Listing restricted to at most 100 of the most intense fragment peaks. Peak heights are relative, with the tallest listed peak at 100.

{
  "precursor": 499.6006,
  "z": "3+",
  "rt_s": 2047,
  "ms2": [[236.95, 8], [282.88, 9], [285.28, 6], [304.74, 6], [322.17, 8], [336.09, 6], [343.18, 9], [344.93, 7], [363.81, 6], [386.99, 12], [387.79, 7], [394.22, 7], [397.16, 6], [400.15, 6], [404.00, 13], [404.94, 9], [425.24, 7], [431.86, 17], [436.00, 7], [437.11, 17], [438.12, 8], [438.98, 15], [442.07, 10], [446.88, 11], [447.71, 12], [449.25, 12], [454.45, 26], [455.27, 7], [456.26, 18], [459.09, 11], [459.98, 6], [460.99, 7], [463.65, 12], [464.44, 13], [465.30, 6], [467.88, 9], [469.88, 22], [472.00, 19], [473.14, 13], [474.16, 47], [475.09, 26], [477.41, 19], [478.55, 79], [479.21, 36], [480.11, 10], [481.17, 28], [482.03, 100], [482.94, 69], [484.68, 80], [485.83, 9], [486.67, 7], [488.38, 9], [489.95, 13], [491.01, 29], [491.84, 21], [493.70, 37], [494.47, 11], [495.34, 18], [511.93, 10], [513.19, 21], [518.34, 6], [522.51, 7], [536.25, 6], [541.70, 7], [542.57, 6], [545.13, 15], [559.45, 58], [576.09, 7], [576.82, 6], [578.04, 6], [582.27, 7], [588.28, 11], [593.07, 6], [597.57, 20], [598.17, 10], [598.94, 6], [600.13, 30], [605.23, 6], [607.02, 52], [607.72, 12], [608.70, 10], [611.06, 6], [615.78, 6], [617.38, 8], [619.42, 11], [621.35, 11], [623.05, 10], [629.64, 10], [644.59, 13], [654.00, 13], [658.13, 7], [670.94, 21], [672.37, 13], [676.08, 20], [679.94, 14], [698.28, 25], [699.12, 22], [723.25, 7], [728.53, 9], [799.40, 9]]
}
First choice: (+57.02)-VKEVSAQWDHLK, probability 40%; alternatively VK(+57.02)EVSAQWDHLK, probability 30%; alternatively something else, probability 30%
The peaks do not settle the modification site.
Measured neutral mass: 1495.780 Da
Fragment annotation for the leading candidate:
- 698.28: y5
- 449.25: y7^2
- 607.02: y10^2
- 670.94: y11^2
- 513.19: b4
- 600.13: b5
- 336.09: b6^2
- 799.40: b7
- 400.15: b7^2
- 619.42: b10^2

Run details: Protease: trypsin. Note that fragmentation was by CID. Fragment m/z values are accurate only to about 0.5.